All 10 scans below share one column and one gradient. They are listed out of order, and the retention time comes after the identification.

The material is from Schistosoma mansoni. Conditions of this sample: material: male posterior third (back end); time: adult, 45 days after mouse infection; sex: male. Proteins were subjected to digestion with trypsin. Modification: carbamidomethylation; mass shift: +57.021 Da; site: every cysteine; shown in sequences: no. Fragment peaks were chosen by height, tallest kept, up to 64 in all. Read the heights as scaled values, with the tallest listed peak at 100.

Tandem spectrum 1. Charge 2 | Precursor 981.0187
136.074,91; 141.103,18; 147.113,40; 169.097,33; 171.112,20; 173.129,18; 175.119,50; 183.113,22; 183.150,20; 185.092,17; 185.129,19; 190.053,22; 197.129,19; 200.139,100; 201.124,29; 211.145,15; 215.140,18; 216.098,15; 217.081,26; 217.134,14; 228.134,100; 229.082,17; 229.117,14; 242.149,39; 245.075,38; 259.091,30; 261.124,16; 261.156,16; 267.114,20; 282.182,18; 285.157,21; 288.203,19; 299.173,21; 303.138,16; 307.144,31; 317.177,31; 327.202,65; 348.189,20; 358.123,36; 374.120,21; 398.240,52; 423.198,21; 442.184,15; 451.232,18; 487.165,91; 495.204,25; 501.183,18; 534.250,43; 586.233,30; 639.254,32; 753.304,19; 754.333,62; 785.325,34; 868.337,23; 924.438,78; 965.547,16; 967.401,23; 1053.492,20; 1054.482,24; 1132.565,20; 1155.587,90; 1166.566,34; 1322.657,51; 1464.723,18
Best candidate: NIVAVAAGVIEGLGYGDNTK
Assignment confidence: 0.99
Alternative assignments: n/a
Fragment annotation: 147.113: y1, 534.250: y5, 754.333: y7, 924.438: y9, 1053.492: y10, 1166.566: y11, 1322.657: y13, 1464.723: y15, 228.134: b2, 327.202: b3, 398.240: b4, 200.139: a2, 242.149: int AVA, 299.173: int VAAG, 136.074: immonium Y
Recorded at 188.8 min

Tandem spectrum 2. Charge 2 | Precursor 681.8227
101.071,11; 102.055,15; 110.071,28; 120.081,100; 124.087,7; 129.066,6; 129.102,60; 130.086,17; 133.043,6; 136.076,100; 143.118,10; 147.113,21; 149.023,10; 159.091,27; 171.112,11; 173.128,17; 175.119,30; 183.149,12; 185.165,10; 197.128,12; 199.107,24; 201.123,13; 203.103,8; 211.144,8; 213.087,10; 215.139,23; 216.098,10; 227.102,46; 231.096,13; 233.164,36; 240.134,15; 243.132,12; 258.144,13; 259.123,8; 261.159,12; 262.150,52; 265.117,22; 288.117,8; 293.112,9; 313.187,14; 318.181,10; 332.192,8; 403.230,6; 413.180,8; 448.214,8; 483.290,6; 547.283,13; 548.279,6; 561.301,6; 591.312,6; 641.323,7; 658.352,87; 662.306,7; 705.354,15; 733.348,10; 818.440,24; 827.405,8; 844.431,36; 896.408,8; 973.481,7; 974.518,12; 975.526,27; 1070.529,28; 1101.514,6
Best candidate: YEPEWPIGESR
Assignment confidence: 0.99
Alternative assignments: n/a
Fragment annotation: 175.119: y1, 262.150: y2, 448.214: y4, 561.301: y5, 658.352: y6, 844.431: y7, 973.481: y8, 1070.529: y9, 293.112: b2, 641.323: y6-NH3, 827.405: y7-NH3, 265.117: a2, 413.180: int PEW, 102.055: immonium E, 136.076: immonium Y, 159.091: immonium W
Probably mixed in: FLGFYADGSAGQK (2+, m/z 680.83): 147.113: y1, 261.159: b2, 318.181: b3, 332.192: y3, 403.230: y4, 547.283: y6, 662.306: y7, 733.348: y8, 896.408: y9
Recorded at 95.6 min

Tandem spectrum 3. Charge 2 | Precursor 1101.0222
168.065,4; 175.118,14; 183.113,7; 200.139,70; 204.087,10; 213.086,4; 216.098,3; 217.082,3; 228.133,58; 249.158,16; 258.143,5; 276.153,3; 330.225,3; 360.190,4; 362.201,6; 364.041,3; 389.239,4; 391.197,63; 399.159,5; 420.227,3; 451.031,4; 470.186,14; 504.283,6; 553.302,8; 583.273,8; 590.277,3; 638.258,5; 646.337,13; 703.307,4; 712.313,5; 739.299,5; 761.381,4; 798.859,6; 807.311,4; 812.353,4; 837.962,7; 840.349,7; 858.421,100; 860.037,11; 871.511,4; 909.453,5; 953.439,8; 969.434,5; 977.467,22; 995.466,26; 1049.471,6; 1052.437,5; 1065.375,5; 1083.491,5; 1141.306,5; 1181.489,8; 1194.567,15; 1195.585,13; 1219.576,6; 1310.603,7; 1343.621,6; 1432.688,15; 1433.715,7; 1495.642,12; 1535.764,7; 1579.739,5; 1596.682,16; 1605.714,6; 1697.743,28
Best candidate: NIYLTTGEDAQHPDEQIEK
Assignment confidence: 0.99
Alternative assignments: n/a
Fragment annotation: 276.153: y2, 389.239: y3, 646.337: y5, 761.381: y6, 858.421: y7, 995.466: y8, 1194.567: y10, 1495.642: y13, 1596.682: y14, 798.859: y14++, 1697.743: y15, 228.133: b2, 391.197: b3, 504.283: b4, 1343.621: b12, 258.143: y2-H2O, 977.467: y8-H2O, 712.313: b13-NH3++, 200.139: a2, 213.086: int PD, 470.186: int PDEQ, 583.273: int PDEQI
Recorded at 74.7 min

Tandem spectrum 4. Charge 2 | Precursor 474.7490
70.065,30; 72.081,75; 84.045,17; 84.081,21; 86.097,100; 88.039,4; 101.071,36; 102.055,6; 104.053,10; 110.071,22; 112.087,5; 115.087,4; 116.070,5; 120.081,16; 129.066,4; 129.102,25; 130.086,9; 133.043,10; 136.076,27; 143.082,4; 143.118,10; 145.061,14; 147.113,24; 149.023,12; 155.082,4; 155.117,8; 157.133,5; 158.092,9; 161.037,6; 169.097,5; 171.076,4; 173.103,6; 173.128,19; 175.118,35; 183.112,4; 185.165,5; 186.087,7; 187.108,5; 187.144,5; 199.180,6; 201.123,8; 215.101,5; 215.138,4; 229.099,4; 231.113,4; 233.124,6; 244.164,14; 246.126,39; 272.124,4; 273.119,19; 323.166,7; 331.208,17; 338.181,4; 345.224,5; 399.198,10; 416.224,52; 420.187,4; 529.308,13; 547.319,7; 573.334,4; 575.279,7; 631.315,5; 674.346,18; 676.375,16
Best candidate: SGQFIPGSR
Assignment confidence: 0.99
Alternative assignments: n/a
Fragment annotation: 175.118: y1, 416.224: y4, 529.308: y5, 676.375: y6, 145.061: b2, 273.119: b3, 420.187: b4, 158.092: y1-NH3, 399.198: y4-NH3, 70.065: immonium P, 84.045: immonium Q-NH3, 86.097: immonium L/I, 101.071: immonium Q, 112.087: immonium R-NH3, 120.081: immonium F
Recorded at 32.8 min

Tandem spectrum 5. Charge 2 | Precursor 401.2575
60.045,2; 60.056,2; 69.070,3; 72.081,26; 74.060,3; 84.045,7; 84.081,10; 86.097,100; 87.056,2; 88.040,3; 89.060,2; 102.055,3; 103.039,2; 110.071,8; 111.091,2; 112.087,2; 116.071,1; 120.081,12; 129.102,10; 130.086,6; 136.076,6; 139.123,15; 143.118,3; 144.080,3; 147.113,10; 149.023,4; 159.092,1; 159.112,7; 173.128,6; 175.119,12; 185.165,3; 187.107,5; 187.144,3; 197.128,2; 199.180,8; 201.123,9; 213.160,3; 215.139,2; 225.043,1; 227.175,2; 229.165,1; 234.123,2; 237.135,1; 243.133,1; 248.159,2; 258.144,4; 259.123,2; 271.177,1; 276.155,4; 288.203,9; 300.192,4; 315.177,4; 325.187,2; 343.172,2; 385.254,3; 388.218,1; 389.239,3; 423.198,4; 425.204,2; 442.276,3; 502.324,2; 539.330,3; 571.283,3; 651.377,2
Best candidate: LSVLIEK
Assignment confidence: 0.99
Alternative assignments: n/a
Fragment annotation: 147.113: y1, 276.155: y2, 389.239: y3, 502.324: y4, 201.123: b2, 300.192: b3, 129.102: y1-H2O, 130.086: y1-NH3, 258.144: y2-H2O, 173.128: a2, 159.112: int SV-CO, 185.165: int VL-CO, 187.107: int SV, 199.180: int LI-CO, 213.160: int VL, 215.139: int IE-CO, 227.175: int LI, 243.133: int IE, 60.045: immonium S, 72.081: immonium V, 84.045: immonium E-H2O, 84.081: immonium K-NH3, 86.097: immonium L/I, 102.055: immonium E
Recorded at 53.5 min

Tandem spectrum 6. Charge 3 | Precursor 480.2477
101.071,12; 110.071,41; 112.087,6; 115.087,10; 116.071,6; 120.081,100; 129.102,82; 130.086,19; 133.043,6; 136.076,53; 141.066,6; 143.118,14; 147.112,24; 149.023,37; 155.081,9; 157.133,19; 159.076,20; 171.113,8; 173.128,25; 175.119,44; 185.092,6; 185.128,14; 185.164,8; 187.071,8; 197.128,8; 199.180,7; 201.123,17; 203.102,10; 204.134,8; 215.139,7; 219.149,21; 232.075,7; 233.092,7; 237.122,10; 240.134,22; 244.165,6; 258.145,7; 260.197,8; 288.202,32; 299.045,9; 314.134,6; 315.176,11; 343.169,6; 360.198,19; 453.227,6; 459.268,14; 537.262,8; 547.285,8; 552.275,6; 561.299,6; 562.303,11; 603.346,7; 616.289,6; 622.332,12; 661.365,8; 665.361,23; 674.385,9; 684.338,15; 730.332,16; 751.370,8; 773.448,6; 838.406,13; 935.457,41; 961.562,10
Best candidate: FVEKPSEYVANR
Assignment confidence: 0.99
Alternative assignments: n/a
Fragment annotation: 175.119: y1, 360.198: y3, 459.268: y4, 622.332: y5, 751.370: y6, 838.406: y7, 935.457: y8, 343.169: y3-NH3, 219.149: a2, 314.134: int PSE, 112.087: immonium R-NH3, 120.081: immonium F, 136.076: immonium Y
Recorded at 45.1 min

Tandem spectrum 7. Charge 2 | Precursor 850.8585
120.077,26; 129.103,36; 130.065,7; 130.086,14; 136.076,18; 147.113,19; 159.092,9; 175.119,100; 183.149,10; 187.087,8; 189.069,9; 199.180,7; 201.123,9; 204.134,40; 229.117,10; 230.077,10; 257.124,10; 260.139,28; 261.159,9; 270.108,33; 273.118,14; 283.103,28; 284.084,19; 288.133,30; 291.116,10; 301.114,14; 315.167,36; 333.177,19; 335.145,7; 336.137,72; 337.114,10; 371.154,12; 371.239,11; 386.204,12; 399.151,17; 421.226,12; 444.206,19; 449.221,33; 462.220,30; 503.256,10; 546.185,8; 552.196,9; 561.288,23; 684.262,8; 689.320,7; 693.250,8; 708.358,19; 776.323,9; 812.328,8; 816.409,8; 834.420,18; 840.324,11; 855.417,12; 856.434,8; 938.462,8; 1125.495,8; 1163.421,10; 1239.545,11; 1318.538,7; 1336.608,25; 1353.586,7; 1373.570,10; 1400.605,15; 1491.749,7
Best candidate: QGDPGDEM[Oxidation]FFVEEGK
Assignment confidence: 0.99
Alternative assignments: n/a
Fragment annotation: 147.113: y1, 204.134: y2, 333.177: y3, 462.220: y4, 561.288: y5, 708.358: y6, 855.417: y7, 1400.605: y12, 301.114: b3, 129.103: y1-H2O, 130.086: y1-NH3, 315.167: y3-H2O, 444.206: y4-H2O, 938.462: y8-CH4SO, 1239.545: y11-CH4SO, 1336.608: y12-CH4SO, 283.103: b3-H2O, 284.084: b3-NH3, 273.118: a3, 270.108: int GDP, 399.151: int PGDE, 546.185: int PGDEM[Oxidation], 693.250: int PGDEM[Oxidation]F
Recorded at 88.0 min

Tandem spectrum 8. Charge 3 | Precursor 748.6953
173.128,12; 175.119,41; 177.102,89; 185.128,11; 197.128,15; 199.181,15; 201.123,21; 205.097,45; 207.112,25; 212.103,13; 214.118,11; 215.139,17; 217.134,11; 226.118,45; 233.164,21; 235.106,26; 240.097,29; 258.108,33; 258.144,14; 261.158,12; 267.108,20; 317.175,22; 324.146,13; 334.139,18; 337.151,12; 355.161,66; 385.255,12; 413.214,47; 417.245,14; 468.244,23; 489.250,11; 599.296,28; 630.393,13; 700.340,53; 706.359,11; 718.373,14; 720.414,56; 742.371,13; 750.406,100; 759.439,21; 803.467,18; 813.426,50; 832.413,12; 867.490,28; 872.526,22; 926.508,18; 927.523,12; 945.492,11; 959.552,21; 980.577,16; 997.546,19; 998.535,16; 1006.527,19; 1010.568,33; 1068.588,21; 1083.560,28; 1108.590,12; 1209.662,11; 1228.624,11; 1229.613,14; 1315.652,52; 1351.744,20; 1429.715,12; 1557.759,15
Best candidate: GFEQPQEISCAALLTWHEK
Assignment confidence: 0.99
Alternative assignments: n/a
Fragment annotation: 413.214: y3, 207.112: y3++, 599.296: y4, 700.340: y5, 813.426: y6, 926.508: y7, 997.546: y8, 1068.588: y9, 1228.624: y10, 1315.652: y11, 1557.759: y13, 205.097: b2, 334.139: b3, 258.144: y2-H2O, 706.359: y12-NH3++, 177.102: a2, 337.151: int EQP-H2O, 355.161: int EQP, 468.244: int PQEI
Probably mixed in: AYQEASEIAATQLFPTHPIR (3+, m/z 748.39): 175.119: y1, 235.106: b2, 385.255: y3, 720.414: y6, 867.490: y7, 1351.744: y12
Recorded at 133.3 min

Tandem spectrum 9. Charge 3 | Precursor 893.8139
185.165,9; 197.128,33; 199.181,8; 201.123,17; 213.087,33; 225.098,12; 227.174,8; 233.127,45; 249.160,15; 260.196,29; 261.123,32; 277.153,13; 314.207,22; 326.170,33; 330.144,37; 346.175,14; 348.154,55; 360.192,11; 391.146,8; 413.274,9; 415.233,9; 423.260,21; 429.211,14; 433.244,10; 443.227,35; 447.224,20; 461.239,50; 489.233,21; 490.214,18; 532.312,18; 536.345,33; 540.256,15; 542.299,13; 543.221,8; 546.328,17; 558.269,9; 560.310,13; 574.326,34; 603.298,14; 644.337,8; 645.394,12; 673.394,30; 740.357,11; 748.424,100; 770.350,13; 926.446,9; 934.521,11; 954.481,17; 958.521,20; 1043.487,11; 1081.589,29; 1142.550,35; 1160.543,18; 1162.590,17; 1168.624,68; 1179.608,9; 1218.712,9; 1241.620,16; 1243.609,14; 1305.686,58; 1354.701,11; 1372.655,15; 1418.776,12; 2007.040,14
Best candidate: VPYSLLVTSSDVIHSFSVPDLYIK
Assignment confidence: 0.99
Alternative assignments: n/a
Fragment annotation: 260.196: y2, 423.260: y3, 536.345: y4, 748.424: y6, 934.521: y8, 1081.589: y9, 1168.624: y10, 1305.686: y11, 1418.776: y12, 954.481: y17++, 2007.040: y18, 197.128: b2, 360.192: b3, 447.224: b4, 560.310: b5, 673.394: b6, 1162.590: b11, 644.337: y11-H2O++, 429.211: b4-H2O, 542.299: b5-H2O, 532.312: a5, 645.394: a6, 314.207: int SLL, 326.170: int PDL, 330.144: int PYS-H2O, 348.154: int PYS, 391.146: int TSSD, 413.274: int SLLV, 461.239: int PYSL, 489.233: int PDLY, 574.326: int PYSLL
Recorded at 197.0 min

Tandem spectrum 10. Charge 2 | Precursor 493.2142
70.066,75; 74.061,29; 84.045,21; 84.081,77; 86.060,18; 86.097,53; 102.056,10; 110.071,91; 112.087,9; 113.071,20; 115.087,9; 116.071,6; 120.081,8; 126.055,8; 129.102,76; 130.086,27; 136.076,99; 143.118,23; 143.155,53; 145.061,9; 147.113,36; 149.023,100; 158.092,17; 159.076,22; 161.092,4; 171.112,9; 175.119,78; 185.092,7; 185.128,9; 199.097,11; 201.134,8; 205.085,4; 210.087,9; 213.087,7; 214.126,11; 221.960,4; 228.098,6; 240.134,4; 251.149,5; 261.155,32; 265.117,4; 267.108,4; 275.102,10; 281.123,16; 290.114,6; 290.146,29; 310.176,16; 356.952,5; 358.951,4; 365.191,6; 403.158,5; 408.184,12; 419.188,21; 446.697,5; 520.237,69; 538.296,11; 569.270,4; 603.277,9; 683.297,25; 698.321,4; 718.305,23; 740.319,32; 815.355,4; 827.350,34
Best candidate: GTSGYTEDR
Assignment confidence: 0.99
Alternative assignments: n/a
Fragment annotation: 175.119: y1, 290.146: y2, 419.188: y3, 520.237: y4, 683.297: y5, 740.319: y6, 827.350: y7, 159.076: b2, 158.092: y1-NH3, 228.098: b3-H2O, 74.061: immonium T, 84.045: immonium E-H2O, 102.056: immonium E, 112.087: immonium R-NH3, 136.076: immonium Y
Recorded at 14.0 min